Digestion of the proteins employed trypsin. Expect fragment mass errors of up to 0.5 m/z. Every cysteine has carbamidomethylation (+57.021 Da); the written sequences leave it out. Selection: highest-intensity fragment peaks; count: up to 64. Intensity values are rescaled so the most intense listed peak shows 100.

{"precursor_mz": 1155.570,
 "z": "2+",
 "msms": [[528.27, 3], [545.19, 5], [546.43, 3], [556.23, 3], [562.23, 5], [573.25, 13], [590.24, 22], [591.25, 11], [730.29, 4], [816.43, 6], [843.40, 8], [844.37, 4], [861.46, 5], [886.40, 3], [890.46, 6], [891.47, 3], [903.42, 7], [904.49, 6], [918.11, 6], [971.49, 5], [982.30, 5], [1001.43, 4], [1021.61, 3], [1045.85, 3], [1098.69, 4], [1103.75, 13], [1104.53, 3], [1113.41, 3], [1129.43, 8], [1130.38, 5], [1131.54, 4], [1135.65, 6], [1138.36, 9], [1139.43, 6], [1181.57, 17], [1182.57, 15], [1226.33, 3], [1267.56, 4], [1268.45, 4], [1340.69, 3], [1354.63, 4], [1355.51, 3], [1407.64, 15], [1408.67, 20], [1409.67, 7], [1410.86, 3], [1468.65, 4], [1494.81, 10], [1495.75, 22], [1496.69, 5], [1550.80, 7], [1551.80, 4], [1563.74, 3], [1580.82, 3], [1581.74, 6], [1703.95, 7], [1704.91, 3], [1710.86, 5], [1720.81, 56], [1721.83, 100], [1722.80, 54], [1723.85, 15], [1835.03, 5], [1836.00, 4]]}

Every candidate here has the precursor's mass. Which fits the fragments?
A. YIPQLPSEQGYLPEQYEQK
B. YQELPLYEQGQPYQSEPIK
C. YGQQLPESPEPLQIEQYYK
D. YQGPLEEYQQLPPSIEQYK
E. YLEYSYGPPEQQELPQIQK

The answer is YGQQLPESPEPLQIEQYYK, option C.

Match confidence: almost certain
Assigned peaks: a5 at 562.23, b5-NH3 at 573.25, b5 at 590.24, b5 13C at 591.25, y5 at 730.29, b7 at 816.43, y6 at 843.40, y6 13C at 844.37, b8-NH3 at 886.40, b8 at 903.42, y7 at 971.49, b10 at 1129.43, b10 13C at 1130.38, y9 at 1181.57, y9 13C at 1182.57, y11 at 1407.64, y12 at 1494.81, b14-NH3 at 1563.74, b14 at 1580.82, y14 at 1720.81